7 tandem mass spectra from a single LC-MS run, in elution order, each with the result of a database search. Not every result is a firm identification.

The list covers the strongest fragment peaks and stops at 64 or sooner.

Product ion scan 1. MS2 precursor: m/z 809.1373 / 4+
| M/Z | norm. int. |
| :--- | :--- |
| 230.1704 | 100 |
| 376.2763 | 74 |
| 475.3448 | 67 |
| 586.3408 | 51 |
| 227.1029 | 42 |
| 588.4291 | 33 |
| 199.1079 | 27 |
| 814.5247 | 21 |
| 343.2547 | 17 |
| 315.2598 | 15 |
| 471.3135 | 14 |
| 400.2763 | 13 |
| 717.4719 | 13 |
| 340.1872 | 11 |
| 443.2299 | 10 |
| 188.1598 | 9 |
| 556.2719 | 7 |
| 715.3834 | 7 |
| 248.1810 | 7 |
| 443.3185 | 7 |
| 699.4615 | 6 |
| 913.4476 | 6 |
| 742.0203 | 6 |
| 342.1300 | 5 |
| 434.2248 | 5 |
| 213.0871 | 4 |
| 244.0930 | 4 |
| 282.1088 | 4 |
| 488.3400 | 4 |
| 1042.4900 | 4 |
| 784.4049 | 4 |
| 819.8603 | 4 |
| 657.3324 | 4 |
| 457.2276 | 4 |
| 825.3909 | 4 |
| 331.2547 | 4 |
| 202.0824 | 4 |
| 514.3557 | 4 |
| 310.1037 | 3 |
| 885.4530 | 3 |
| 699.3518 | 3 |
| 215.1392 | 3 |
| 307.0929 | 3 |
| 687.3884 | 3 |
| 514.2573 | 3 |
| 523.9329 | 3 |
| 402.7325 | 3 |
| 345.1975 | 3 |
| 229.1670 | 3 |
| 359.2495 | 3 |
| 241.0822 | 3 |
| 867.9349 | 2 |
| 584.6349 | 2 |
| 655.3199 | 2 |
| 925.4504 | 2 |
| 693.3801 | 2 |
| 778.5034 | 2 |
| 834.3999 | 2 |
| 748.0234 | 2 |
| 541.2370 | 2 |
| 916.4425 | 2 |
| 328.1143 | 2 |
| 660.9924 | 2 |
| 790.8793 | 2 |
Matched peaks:
* 376.2763 = y1 +K[TMT6plex]
* 475.3448 = y2 +V
* 588.4291 = y3 +I
* 717.4719 = y4 +E
* 814.5247 = y5 +P
* 584.6349 = y14+++
* 343.2547 = b1 +[TMT6plex]-L
* 400.2763 = b2 +G
* 471.3135 = b3 +A
* 586.3408 = b4 +D
* 715.3834 = b5 +E
* 359.2495 = y1-NH3
* 699.4615 = y4-H2O
* 867.9349 = y14-NH3++
* 784.4049 = b6-H3PO4
* 913.4476 = b7-H3PO4
* 1042.4900 = b8-H3PO4
* 315.2598 = a1
* 443.3185 = a3
* 687.3884 = a5
* 199.1079 = internal PE-CO
* 202.0824 = internal SN
* 213.0871 = internal DP
* 227.1029 = internal PE
* 244.0930 = internal GAD
* 340.1872 = internal PEI
* 342.1300 = internal DPE
* 230.1704 = tag ion
Proposed peptides:
1) [TMT6plex]-LGADES[Phospho]EEEGRRGS[Phospho]LSNAGDPEIVK[TMT6plex] (55%)
2) [TMT6plex]-LGADES[Phospho]EEEGRRGSLS[Phospho]NAGDPEIVK[TMT6plex] (45%)
Positional isomers that this scan does not fully resolve.

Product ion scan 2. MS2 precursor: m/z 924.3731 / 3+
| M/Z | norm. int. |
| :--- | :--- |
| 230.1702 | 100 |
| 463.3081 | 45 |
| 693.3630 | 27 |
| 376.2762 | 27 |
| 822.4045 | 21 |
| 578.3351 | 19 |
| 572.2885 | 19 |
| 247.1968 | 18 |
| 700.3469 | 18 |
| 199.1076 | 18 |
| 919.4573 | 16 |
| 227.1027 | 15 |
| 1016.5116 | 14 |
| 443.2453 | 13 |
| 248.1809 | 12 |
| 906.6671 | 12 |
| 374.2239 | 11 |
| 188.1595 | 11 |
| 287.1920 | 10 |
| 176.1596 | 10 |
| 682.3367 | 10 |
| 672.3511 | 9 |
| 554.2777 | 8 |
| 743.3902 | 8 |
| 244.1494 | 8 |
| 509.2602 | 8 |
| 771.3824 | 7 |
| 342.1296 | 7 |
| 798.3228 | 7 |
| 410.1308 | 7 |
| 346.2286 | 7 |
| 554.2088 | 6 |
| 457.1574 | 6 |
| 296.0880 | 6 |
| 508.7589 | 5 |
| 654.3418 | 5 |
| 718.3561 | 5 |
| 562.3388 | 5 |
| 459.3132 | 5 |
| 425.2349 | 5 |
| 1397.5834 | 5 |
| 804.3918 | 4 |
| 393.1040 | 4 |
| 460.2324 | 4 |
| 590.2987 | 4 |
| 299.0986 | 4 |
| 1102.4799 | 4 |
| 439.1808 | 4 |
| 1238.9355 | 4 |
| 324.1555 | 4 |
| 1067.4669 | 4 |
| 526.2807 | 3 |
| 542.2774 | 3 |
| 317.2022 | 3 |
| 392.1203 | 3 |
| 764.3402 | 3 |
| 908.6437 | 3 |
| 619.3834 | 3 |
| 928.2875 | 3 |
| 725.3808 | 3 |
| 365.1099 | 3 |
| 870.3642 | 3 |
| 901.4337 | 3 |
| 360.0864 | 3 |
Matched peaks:
* 376.2762 = y1 +K[TMT6plex]
* 463.3081 = y2 +S
* 578.3351 = y3 +D
* 693.3630 = y4 +D
* 822.4045 = y5 +E
* 919.4573 = y6 +P
* 460.2324 = y6++
* 1016.5116 = y7 +P
* 508.7589 = y7++
* 287.1920 = b1 +[TMT6plex]-G
* 374.2239 = b2 +S
* 798.3228 = b5 +S[Phospho]EQ
* 804.3918 = y5-H2O
* 443.2453 = b3-H3PO4
* 572.2885 = b4-H3PO4
* 700.3469 = b5-H3PO4
* 771.3824 = b6-H3PO4
* 346.2286 = a2
* 199.1076 = internal PE-CO
* 227.1027 = internal PE
* 324.1555 = internal PPE
* 342.1296 = internal PED
* 439.1808 = internal PPED
* 457.1574 = internal PEDD
* 554.2088 = internal PPEDD
* 230.1702 = tag ion
Proposed peptides:
1) [TMT6plex]-GSS[Phospho]EQAES[Phospho]DNM[Oxidation]DVPPEDDSK[TMT6plex] (95%)
Explained intensity: 66%

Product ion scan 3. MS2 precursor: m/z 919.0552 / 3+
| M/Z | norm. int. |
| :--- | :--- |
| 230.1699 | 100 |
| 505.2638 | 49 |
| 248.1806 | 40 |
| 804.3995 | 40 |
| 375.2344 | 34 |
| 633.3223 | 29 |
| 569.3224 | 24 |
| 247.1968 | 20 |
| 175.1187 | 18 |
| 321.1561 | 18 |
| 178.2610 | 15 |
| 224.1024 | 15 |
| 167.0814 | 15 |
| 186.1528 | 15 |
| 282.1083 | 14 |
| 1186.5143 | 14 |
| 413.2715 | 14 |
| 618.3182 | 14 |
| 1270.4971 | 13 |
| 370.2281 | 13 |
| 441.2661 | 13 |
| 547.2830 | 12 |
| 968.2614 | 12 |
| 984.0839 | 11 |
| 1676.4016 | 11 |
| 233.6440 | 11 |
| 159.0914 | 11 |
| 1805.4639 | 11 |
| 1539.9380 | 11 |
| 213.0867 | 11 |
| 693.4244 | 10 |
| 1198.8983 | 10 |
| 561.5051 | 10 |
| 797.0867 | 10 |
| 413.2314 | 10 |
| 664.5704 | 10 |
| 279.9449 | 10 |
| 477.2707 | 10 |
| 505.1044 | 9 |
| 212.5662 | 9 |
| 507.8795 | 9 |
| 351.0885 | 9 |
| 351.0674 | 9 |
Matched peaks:
* 175.1187 = y1 +R
* 375.2344 = y3 +VT
* 547.2830 = y5 +GD
* 618.3182 = y6 +A
* 804.3995 = y7 +W
* 505.2638 = b3 +[TMT6plex]-M[Oxidation]GA
* 633.3223 = b4 +Q
* 370.2281 = b2-CH4SO
* 441.2661 = b3-CH4SO
* 569.3224 = b4-CH4SO
* 1186.5143 = b10-CH4SO
* 477.2707 = a3
* 159.0914 = immonium W
* 230.1699 = tag ion
Proposed peptides:
1) [TMT6plex]-M[Oxidation]GAQQDDGSDAPPGS[Phospho]PDWAGDVTR (60%)
2) [TMT6plex]-M[Oxidation]GAQQDDGS[Phospho]DAPPGSPDWAGDVTR (30%)
Positional isomers that this scan does not fully resolve.

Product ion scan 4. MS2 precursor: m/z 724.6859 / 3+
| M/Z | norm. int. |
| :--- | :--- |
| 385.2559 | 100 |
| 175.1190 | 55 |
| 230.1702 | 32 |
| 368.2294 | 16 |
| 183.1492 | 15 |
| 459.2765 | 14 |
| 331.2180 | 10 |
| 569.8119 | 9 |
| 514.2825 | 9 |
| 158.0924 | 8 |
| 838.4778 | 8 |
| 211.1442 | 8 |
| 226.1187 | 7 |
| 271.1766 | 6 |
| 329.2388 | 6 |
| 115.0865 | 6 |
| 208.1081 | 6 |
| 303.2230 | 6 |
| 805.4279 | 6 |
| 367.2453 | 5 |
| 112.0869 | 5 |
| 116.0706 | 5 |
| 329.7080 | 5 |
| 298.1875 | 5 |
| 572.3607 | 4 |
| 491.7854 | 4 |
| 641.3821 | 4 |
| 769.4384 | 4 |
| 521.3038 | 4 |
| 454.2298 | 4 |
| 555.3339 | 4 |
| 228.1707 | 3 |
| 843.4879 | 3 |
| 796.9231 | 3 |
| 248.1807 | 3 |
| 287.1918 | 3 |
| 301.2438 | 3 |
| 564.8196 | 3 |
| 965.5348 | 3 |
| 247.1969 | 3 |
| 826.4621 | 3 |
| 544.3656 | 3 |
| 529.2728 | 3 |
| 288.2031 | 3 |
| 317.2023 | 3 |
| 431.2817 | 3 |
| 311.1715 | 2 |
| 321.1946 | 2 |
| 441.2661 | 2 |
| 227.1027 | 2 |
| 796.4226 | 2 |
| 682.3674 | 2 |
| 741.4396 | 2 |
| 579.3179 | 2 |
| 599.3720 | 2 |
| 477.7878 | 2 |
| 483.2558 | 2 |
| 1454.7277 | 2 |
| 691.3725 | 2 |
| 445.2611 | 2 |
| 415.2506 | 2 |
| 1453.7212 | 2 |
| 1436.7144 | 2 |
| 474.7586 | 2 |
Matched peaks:
* 175.1190 = y1 +R
* 288.2031 = y2 +L
* 385.2559 = y3 +P
* 838.4778 = y7
* 331.2180 = b1 +[TMT6plex]-T
* 459.2765 = b2 +Q
* 572.3607 = b3 +L
* 158.0924 = y1-NH3
* 271.1766 = y2-NH3
* 367.2453 = y3-H2O
* 368.2294 = y3-NH3
* 483.2558 = y4-NH3
* 441.2661 = b2-H2O
* 555.3339 = b3-NH3
* 641.3821 = b4-H3PO4
* 769.4384 = b5-H3PO4
* 826.4621 = b6-H3PO4
* 491.7854 = b7-H3PO4++
* 303.2230 = a1
* 431.2817 = a2
* 544.3656 = a3
* 183.1492 = internal PL-CO
* 211.1442 = internal PL
* 226.1187 = internal PQ
* 454.2298 = internal PQLD
* 112.0869 = immonium R-NH3
* 230.1702 = tag ion
Proposed peptides:
1) [TMT6plex]-TQLS[Phospho]QGRSS[Phospho]PQLDPLR (75%)
2) [TMT6plex]-TQLS[Phospho]QGRS[Phospho]SPQLDPLR (20%)
Positional isomers that this scan does not fully resolve.

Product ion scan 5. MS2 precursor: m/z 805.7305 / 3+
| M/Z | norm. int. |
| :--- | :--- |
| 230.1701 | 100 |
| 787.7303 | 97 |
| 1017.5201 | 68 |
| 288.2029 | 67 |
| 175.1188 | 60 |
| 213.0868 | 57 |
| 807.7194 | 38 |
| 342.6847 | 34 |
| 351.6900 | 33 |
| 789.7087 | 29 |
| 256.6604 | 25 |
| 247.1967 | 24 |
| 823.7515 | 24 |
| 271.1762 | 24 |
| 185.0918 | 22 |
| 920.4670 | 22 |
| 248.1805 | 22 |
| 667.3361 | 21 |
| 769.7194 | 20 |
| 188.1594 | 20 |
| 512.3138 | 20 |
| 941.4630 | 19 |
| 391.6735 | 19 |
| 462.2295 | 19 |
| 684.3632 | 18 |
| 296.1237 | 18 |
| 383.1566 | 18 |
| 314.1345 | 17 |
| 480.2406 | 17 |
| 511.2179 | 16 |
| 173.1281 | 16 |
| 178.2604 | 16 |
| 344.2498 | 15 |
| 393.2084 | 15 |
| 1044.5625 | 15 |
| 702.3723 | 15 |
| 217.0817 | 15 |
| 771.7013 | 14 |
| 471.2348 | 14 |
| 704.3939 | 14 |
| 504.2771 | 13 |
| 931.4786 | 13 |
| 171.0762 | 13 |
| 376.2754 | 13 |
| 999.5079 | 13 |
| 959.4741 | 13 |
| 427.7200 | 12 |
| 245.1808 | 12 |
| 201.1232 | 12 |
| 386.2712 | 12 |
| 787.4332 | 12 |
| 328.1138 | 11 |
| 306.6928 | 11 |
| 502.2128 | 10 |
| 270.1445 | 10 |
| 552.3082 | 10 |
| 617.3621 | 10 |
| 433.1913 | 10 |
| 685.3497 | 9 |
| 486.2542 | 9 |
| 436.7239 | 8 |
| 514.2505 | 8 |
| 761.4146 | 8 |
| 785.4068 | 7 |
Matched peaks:
* 175.1188 = y1 +R
* 288.2029 = y2 +L
* 504.2771 = y4 +SE
* 617.3621 = y5 +L
* 704.3939 = y6 +S
* 920.4670 = y8 +DT
* 1017.5201 = y9 +P
* 386.2712 = b1 +[TMT6plex]-R
* 391.6735 = b5++
* 271.1762 = y2-NH3
* 787.4332 = y7-H2O
* 999.5079 = y9-H2O
* 512.3138 = b3-H3PO4
* 256.6604 = b3-H3PO4++
* 684.3632 = b5-H3PO4
* 342.6847 = b5-H3PO4++
* 383.1566 = b5-NH3++
* 785.4068 = b6-H3PO4
* 393.2084 = b6-H3PO4++
* 433.1913 = b6-H2O++
* 436.7239 = b7-H3PO4++
* 959.4741 = b8-H3PO4
* 480.2406 = b8-H3PO4++
* 296.1237 = internal PDT-H2O
* 314.1345 = internal PDT
* 328.1138 = internal DPD
* 514.2505 = internal PDTSL
* 230.1701 = tag ion
Proposed peptides:
1) [TMT6plex]-RGS[Phospho]GDTSSLIDPDTSLSELR (55%)
2) [TMT6plex]-RGSGDT[Phospho]SSLIDPDTSLSELR (30%)
Positional isomers that this scan does not fully resolve.

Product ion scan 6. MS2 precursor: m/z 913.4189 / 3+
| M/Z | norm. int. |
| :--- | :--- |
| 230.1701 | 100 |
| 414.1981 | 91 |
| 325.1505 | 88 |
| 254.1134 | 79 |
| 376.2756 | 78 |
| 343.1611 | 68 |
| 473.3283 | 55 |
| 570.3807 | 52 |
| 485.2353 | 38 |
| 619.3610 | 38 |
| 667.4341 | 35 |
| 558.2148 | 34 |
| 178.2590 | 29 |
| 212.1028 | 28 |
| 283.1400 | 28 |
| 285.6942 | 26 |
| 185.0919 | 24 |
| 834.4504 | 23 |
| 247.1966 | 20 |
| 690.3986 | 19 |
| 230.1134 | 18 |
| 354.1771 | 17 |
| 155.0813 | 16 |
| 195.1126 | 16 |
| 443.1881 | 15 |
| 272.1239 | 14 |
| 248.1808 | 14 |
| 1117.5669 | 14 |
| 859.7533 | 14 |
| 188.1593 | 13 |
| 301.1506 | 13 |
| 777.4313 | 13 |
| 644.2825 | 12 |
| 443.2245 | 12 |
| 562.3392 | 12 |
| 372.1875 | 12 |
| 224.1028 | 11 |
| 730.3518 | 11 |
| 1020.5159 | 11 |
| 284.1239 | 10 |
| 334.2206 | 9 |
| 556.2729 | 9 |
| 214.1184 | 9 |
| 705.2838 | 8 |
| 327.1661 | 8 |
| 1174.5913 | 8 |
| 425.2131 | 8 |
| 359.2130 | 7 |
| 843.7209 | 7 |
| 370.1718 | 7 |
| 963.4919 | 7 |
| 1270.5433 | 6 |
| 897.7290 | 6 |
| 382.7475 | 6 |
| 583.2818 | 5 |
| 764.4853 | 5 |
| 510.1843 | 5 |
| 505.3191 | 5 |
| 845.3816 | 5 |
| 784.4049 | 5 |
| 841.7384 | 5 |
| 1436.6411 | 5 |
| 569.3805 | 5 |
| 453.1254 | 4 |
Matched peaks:
* 376.2756 = y1 +K[TMT6plex]
* 505.3191 = y2 +E
* 562.3392 = y3 +G
* 619.3610 = y4 +G
* 690.3986 = y5 +A
* 777.4313 = y6 +S
* 834.4504 = y7 +G
* 963.4919 = y8 +E
* 1020.5159 = y9 +G
* 1117.5669 = y10 +P
* 1174.5913 = y11 +G
* 185.0919 = b2 +[Acetyl]-AA
* 272.1239 = b3 +S
* 343.1611 = b4 +A
* 414.1981 = b5 +A
* 485.2353 = b6 +A
* 556.2729 = b7 +A
* 254.1134 = b3-H2O
* 325.1505 = b4-H2O
* 155.0813 = internal PG
* 212.1028 = internal GPG
* 214.1184 = internal AAA
* 230.1134 = internal ASA
* 284.1239 = internal PGE
* 301.1506 = internal ASAA
* 230.1701 = tag ion
Proposed peptides:
1) [Acetyl]-AASAAAASAAAASAASGS[Phospho]PGPGEGSAGGEK[TMT6plex] (50%)
2) [Acetyl]-AASAAAAS[Phospho]AAAASAASGSPGPGEGSAGGEK[TMT6plex] (20%)
3) [Acetyl]-AASAAAASAAAAS[Phospho]AASGSPGPGEGSAGGEK[TMT6plex] (15%)
4) [Acetyl]-AASAAAASAAAASAAS[Phospho]GSPGPGEGSAGGEK[TMT6plex] (10%)
Positional isomers that this scan does not fully resolve.

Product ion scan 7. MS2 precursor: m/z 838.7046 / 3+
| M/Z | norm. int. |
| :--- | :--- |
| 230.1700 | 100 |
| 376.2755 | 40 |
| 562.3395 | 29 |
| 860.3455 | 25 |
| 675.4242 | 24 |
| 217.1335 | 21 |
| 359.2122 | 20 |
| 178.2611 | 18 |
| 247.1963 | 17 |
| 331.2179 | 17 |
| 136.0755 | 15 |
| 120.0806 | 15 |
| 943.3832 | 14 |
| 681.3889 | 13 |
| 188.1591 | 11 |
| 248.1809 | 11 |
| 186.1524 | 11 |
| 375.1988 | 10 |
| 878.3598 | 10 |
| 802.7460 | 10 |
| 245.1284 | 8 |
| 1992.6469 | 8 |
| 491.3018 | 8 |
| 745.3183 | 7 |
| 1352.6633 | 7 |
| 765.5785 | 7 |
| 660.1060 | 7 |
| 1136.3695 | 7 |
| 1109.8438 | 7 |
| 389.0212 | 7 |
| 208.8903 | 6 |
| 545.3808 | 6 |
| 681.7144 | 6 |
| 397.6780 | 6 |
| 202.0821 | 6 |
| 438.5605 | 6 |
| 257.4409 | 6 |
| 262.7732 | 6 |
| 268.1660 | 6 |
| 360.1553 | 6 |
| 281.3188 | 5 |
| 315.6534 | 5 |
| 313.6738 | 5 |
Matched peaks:
* 376.2755 = y1 +K[TMT6plex]
* 491.3018 = y2 +D
* 562.3395 = y3 +A
* 675.4242 = y4 +L
* 359.2122 = b1 +[TMT6plex]-E
* 878.3598 = b6
* 745.3183 = b5-H2O
* 860.3455 = b6-H2O
* 331.2179 = a1
* 360.1553 = internal PFD
* 120.0806 = immonium F
* 136.0755 = immonium Y
* 230.1700 = tag ion
Proposed peptides:
1) [TMT6plex]-ESSDDDT[Phospho]PFDGSNYLADK[TMT6plex] (40%)
2) [TMT6plex]-ESS[Phospho]DDDTPFDGSNYLADK[TMT6plex] (25%)
3) [TMT6plex]-ES[Phospho]SDDDTPFDGSNYLADK[TMT6plex] (15%)
Positional isomers that this scan does not fully resolve.

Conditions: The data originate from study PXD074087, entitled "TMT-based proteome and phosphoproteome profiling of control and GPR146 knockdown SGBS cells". The sample is from Homo sapiens. The study asks how the orphan receptor GPR146 shapes protein abundance and phosphorylation signalling in human SGBS preadipocytes. Control and GPR146 knockdown cells (three replicates each) were multiplexed with TMT6plex and analysed as total proteome input and as TiO2-enriched phosphopeptides, each fractionated by high-pH reversed phase. Sample conditions: strain: SGBS; material: preadipocyte cells; extract: TiO2-enriched phosphopeptides; multiplexed conditions: control and GPR146 knockdown, 3 replicates each. Peptides were generated by digestion with trypsin. The measurements used Orbitrap Fusion Lumos as the mass spectrometer and HCD for fragmentation.